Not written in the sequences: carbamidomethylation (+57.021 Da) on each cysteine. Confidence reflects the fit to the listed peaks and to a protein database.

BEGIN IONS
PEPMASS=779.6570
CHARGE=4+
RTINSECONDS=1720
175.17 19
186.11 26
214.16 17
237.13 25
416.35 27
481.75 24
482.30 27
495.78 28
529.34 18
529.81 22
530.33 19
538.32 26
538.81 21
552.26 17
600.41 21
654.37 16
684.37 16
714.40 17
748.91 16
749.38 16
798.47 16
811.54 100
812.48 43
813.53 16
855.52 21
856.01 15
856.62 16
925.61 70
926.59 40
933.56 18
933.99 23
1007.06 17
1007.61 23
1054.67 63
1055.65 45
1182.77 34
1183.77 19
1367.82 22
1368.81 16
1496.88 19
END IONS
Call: YTKQHANFLFGVNVENAKENPNALLQR
Confidence: 0.99
PTMs: none | Chemical formula: C139H215N41O41 | Theoretical neutral mass: 3114.5999 Da | Precursor mass error: -0.3 ppm | Explained intensity: 73% | Cleavages seen: 17 of 26 | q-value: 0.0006 | Observed mass: 3114.599 Da
Labelled peaks: y1 at 175.17 | a2 at 237.13 | y3 at 416.35 | b8 2+ at 495.78 | y4 at 529.34 | b9 2+ at 552.26 | y5 at 600.41 | b11 2+ at 654.37 | y12 2+ at 684.37 | y6 at 714.40 | y13 2+ at 748.91 | y14 2+ at 798.47 | y7 at 811.54 | y7 M+1 at 812.48 | y15 2+ at 855.52 | y8 at 925.61 | y8 M+1 at 926.59 | y17 2+ at 933.99 | y18 2+ at 1007.06 | y9 at 1054.67 | y9 M+1 at 1055.65 | y10 at 1182.77 | y10 M+1 at 1183.77 | y12 at 1367.82 | y12 M+1 at 1368.81 | y13 at 1496.88

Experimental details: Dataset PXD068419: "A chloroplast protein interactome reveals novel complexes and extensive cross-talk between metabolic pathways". The origin of the sample is Chlamydomonas reinhardtii. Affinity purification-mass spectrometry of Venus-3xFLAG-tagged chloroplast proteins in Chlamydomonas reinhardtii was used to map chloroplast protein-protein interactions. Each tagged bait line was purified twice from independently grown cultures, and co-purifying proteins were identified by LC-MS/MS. Conditions of this sample: material: cells; genotype: expressing Venus-3xFLAG-tagged chloroplast protein; treatment: anti-FLAG affinity purification; medium: TP medium, air bubbling, 150 umol photons m-2 s-1 light; extract: FLAG pull-down eluate, in-gel tryptic digest. Protein digestion was performed with trypsin. Source instrument: Orbitrap Fusion Lumos. Fragments were measured at unit resolution, so match them within 0.5 m/z.